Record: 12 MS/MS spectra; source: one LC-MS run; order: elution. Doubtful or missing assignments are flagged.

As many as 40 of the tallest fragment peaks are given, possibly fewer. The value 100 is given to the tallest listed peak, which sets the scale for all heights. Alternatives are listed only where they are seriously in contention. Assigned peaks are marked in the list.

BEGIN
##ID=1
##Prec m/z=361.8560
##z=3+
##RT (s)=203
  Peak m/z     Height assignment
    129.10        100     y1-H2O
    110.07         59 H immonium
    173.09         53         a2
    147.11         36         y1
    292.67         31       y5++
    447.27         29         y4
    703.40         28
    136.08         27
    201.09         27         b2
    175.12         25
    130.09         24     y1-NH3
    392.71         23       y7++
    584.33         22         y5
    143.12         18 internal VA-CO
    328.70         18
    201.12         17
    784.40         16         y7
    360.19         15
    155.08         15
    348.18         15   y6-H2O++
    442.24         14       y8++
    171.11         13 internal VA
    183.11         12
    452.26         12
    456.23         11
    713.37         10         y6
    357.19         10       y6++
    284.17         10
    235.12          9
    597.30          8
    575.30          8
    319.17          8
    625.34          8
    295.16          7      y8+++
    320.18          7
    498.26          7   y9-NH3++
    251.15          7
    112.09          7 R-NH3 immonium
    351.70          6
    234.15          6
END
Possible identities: {"AEVAEHSGRK": "very high, 99%"}
Elemental formula: C44H74N16O16
Precursor error: -0.6 ppm

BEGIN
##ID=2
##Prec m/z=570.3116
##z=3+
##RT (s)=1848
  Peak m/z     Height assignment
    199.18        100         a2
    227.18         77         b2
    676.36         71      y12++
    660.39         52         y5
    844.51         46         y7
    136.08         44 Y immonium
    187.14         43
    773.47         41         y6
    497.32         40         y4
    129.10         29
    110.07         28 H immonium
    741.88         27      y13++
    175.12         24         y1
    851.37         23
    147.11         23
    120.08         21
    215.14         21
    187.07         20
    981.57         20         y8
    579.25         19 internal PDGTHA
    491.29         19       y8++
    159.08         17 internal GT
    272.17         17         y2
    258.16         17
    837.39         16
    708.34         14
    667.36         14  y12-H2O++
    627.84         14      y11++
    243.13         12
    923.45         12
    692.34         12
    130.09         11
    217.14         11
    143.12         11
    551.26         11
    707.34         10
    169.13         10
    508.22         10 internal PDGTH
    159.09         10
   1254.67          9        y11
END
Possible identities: {"ILMPDGTHAIYPKPR": "very high, 99%"}
Elemental formula: C78H125N21O20S
Precursor error: -0.0 ppm

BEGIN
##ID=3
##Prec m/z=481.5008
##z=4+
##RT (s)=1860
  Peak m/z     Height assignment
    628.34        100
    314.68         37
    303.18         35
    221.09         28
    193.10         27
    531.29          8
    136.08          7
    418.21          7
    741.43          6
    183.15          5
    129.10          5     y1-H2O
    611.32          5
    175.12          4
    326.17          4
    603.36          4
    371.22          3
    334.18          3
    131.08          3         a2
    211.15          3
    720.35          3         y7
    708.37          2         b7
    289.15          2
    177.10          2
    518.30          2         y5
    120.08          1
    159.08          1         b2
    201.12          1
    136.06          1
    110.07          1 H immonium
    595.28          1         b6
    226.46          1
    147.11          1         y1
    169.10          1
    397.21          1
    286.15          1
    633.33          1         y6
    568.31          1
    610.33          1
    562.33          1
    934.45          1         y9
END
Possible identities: {"SAEAHVLPALDVSDADGKK": "high, 90%"}
Elemental formula: C82H135N23O30
Precursor error: -0.2 ppm

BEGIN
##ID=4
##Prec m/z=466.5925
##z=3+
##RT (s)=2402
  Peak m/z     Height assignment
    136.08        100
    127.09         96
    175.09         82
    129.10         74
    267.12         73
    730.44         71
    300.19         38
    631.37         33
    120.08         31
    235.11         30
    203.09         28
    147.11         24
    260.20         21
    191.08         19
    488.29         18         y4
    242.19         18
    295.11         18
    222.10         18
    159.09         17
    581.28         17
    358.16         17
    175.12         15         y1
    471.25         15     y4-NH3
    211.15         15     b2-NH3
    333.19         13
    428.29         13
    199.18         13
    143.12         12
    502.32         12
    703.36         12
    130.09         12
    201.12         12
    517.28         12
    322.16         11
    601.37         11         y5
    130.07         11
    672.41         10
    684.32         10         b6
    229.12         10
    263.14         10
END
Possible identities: {"KVDDPELLEAIR": "high, 90%"}
Elemental formula: C61H104N16O21
Precursor error: -0.4 ppm

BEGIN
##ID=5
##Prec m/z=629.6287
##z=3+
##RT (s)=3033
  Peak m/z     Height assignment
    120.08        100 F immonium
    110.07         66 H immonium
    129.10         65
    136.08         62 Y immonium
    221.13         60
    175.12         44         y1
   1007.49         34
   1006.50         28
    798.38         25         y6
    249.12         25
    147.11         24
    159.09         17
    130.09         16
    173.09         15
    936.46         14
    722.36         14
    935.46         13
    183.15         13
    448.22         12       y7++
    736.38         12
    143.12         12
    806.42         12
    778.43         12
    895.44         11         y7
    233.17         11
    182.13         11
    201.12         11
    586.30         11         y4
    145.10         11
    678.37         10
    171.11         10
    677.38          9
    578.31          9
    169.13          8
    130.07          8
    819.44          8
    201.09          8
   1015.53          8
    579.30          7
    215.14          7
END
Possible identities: {"QTHFDLYSPPDFYTR": "high, 90%"}
Elemental formula: C88H119N21O26
Precursor error: +0.4 ppm

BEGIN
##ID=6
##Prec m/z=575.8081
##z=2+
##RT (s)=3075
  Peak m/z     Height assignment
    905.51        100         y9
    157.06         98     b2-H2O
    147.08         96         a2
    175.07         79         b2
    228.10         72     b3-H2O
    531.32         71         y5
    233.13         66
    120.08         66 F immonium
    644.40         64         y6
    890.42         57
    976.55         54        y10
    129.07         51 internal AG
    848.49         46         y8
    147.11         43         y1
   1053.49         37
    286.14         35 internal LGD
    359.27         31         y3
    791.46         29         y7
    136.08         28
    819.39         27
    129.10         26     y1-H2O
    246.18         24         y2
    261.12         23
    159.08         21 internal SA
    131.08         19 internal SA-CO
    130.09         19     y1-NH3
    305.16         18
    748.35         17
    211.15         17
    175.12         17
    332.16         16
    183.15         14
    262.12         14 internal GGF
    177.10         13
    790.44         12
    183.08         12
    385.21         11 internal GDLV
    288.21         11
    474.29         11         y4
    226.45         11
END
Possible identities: {"SSAGGFLGDLVK": "moderate, 75%", "SSAGGFLGDIVK": "very low, 20%"}
The sequence fits with Ile and with Leu.

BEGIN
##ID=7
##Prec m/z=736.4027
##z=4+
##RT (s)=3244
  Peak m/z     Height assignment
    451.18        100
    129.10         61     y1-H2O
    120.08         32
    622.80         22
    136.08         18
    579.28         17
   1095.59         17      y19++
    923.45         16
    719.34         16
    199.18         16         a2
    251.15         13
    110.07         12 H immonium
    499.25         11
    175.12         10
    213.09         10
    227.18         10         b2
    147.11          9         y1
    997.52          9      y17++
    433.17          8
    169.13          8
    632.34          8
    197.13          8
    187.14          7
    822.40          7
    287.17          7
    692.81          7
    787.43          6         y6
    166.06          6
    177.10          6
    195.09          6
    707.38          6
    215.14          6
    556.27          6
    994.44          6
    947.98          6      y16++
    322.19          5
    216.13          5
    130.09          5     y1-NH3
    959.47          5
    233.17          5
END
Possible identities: {"IILENGIPVVSNQVQHSLVDMRPQQK": "low, 40%", "IILENGIPVVSNQVQHSIVDMRPQQK": "very low, 15%"}
The sequence fits with Ile and with Leu.

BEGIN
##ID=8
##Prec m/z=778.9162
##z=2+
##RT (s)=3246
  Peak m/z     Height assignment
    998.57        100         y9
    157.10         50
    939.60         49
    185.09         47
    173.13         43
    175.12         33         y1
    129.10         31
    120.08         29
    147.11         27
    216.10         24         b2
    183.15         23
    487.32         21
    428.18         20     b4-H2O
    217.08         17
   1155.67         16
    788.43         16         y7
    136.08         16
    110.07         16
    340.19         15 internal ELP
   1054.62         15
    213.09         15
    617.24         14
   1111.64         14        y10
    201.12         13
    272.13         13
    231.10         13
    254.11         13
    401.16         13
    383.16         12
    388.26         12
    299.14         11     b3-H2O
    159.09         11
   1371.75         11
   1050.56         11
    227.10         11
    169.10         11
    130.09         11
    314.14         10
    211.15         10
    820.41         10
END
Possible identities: {"NTTELPISVDALQR": "high, 90%"}
Elemental formula: C66H113N19O24
Precursor error: -1.8 ppm

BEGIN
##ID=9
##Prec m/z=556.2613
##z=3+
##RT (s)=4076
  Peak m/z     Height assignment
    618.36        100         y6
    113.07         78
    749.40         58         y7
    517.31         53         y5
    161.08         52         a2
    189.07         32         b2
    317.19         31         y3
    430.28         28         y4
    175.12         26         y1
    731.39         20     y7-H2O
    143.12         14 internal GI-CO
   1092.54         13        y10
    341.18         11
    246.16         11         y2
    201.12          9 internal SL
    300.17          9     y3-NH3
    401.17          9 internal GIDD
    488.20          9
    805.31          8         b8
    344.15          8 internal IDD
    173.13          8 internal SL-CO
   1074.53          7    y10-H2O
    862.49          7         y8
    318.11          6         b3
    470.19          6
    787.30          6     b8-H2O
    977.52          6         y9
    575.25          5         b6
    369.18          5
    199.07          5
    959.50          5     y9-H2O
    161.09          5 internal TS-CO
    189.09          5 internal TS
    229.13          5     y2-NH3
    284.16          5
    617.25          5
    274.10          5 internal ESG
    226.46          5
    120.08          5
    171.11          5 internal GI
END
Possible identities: {"GMESGIDDIMTSLAAR": "very high, 99%"}
Elemental formula: C67H115N19O26S2
Precursor error: -4.9 ppm

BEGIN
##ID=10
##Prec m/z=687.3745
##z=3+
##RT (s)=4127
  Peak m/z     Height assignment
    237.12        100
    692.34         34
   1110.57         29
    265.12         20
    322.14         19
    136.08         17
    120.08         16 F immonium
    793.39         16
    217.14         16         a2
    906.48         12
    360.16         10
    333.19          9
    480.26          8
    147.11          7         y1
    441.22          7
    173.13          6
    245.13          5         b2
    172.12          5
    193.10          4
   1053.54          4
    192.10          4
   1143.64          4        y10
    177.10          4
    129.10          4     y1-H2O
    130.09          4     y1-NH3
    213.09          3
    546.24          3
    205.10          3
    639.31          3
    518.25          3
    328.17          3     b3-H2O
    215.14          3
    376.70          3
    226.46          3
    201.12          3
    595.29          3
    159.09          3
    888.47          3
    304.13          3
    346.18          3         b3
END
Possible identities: {"MITVSVSGAAGMIANHLLFK": "low, 60%"}
Looks chimeric with: TYGFLTPDFWK (2+, m/z 687.84): b2 265.12, b3 322.14, y2 333.19, y3 480.26, y5 692.34, y6 793.39, y7 906.48, y8 1053.54, y9 1110.57

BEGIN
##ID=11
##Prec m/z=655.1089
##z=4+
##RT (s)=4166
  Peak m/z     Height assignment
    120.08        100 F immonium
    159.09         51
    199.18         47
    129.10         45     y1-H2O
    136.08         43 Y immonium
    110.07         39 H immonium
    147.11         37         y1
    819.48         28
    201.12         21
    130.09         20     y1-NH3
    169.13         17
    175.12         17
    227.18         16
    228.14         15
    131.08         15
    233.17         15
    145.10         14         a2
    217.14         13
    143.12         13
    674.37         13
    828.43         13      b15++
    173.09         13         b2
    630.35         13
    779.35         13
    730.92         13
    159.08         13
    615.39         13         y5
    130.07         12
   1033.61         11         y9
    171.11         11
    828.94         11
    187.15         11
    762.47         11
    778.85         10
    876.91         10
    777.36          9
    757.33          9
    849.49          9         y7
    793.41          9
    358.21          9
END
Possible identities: {"TALAHPYFDREGLLALSFIQNLK": "high, 90%"}
Elemental formula: C122H189N31O33
Precursor error: +0.0 ppm

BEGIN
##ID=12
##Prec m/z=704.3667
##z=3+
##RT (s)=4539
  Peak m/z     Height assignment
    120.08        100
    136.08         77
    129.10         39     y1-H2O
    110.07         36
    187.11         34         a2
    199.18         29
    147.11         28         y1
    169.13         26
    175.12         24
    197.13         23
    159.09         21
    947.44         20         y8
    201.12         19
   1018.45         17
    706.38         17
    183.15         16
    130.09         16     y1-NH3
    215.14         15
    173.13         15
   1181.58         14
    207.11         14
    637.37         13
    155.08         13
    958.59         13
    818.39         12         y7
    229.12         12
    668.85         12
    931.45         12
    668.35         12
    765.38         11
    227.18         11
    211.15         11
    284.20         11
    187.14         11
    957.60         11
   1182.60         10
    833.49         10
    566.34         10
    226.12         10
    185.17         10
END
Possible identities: {"DVPVGQAIAITVEEADDIQK": "low, 60%"}

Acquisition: For digestion, trypsin was used. Fragmentation was carried out by HCD.